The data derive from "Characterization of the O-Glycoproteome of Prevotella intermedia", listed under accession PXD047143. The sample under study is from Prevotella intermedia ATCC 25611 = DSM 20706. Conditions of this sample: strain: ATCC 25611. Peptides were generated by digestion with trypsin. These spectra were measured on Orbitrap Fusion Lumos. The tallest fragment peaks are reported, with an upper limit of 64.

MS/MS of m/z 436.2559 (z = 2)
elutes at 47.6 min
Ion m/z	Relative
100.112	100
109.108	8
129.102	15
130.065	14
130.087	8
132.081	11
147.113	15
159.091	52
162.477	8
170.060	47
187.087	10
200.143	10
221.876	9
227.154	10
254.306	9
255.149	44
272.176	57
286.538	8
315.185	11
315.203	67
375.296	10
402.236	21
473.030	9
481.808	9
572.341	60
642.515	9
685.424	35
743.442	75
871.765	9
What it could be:
* WLGLSPAK - 99%
Elemental formula: C42H66N10O10
Intensity explained: 44%
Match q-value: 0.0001
Precursor neutral mass: 870.497 Da
Order not fixed by the main ion series: G3-L4, P6-A7
What each peak is:
  129.10 y1-H2O
  130.09 y1-NH3
  147.11 y1
  159.09 imm W
  272.18 a2
  315.20 y3
  402.24 y4
  572.34 y6
  685.42 y7